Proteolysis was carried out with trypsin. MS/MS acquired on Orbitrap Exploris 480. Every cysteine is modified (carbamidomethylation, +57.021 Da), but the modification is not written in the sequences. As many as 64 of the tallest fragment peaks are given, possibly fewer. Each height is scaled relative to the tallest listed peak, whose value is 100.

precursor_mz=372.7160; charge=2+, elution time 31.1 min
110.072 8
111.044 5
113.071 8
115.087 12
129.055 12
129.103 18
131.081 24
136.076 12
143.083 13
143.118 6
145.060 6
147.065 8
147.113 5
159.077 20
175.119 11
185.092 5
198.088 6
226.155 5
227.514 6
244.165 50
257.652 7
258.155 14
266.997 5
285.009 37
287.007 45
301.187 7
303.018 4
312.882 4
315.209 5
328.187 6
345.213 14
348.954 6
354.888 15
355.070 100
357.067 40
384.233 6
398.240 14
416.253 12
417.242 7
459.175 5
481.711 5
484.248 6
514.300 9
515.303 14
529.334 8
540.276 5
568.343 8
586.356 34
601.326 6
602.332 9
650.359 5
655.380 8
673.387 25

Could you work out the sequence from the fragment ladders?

Precursor (2+) at m/z 372.7160: neutral mass 743.417 Da.

y ladder, starting at 19.018 for water plus a proton, read from the C-terminus:
y1 147.113: +128.095 = K
y2 244.165: +97.052 = P
y3 345.213: +101.048 = T
y4 416.253: +71.040 = A
y5 529.334: +113.081 = L/I
y6 586.356: +57.022 = G
y7 673.387: +87.031 = S
Difference between MH+ and the last y ion: 71.04 = A

Calculated mass 743.418 Da; matched peptide ASGIATPK. The steps do not tell L from I, so the letters chosen there are not shown by the ladders.

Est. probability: 99%
Peak annotations:
244.17 → y2
586.36 → y6
673.39 → y7
131.08 → a2
159.08 → b2
129.10 → y1-H2O
345.21 → y3
398.24 → y4-H2O
416.25 → y4
655.38 → y7-H2O
568.34 → y6-H2O
529.33 → y5
198.09 → b3-H2O
328.19 → y3-NH3
226.16 → y2-H2O
147.11 → y1